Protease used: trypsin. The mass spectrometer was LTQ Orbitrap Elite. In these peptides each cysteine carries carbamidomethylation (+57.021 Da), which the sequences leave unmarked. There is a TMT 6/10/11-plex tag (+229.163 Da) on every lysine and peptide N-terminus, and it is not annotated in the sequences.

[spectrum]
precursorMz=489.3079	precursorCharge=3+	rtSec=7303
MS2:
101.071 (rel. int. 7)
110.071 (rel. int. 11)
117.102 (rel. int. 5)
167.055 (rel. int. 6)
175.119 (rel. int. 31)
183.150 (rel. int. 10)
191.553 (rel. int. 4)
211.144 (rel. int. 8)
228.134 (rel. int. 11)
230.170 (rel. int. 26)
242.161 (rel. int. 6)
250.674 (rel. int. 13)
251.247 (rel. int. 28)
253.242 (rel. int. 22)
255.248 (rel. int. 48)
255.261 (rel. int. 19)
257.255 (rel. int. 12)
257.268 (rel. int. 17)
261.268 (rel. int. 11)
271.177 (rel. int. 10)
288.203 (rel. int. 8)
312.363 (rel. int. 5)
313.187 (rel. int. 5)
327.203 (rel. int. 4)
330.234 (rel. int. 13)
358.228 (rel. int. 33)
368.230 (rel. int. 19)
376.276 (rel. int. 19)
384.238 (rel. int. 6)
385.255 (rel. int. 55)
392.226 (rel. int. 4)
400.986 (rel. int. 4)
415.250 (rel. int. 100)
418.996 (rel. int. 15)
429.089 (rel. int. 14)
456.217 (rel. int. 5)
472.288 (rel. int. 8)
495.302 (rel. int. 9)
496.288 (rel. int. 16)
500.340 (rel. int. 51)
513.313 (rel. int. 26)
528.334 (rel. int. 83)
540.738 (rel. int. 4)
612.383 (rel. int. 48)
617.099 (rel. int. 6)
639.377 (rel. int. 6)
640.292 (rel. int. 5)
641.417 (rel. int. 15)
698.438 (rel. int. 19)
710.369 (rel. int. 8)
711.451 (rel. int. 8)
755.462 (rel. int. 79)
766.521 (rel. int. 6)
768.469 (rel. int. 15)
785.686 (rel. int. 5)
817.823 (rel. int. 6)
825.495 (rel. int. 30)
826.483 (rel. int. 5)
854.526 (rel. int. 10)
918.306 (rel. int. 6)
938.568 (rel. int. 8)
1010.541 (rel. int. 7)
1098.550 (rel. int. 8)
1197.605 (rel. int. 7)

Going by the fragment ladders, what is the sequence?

For precursor m/z 489.3079 and charge 3+: neutral mass 1464.902 Da.

y ladder, read from the C-terminal end, beginning with water plus a proton (19.018):
y1 175.119: +156.101 = R
y2 288.203: +113.084 = L/I
y3 385.255: +97.052 = P
y4 513.313: +128.058 = Q
y5 612.383: +99.070 = V
y6 711.451: +99.068 = V
y7 768.469: +57.018 = G
y8 825.495: +57.026 = G
MH+ - last y ion: 640.41 = a gap, not read here

b ladder, starting at 1.007 for a proton, read from the N-terminus:
b1 358.228: +357.221 = Q with the terminal +229.16
b2 415.250: +57.022 = G
b3 528.334: +113.084 = L/I
b4 641.417: +113.083 = L/I
b5 698.438: +57.021 = G
b6 755.462: +57.024 = G
b7 854.526: +99.064 = V

QGILGGVVQPLR matches; calculated mass 1464.898 Da. Telling L from I takes more than these masses.

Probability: 99%
Fragment ions: 101.071 -> Q immonium | 175.119 -> y1 | 183.150 -> PL-CO internal | 211.144 -> PL internal | 228.134 -> VQ internal | 230.170 -> intact tag | 271.177 -> y2-NH3 | 288.203 -> y2 | 313.187 -> GGVV internal | 327.203 -> VVQ internal | 330.234 -> a1 | 358.228 -> b1 | 368.230 -> y3-NH3 | 385.255 -> y3 | 415.250 -> b2 | 495.302 -> y4-H2O | 496.288 -> y4-NH3 | 500.340 -> a3 | 513.313 -> y4 | 528.334 -> b3 | 612.383 -> y5 | 641.417 -> b4 | 698.438 -> b5 | 711.451 -> y6 | 755.462 -> b6 | 768.469 -> y7 | 825.495 -> y8 | 854.526 -> b7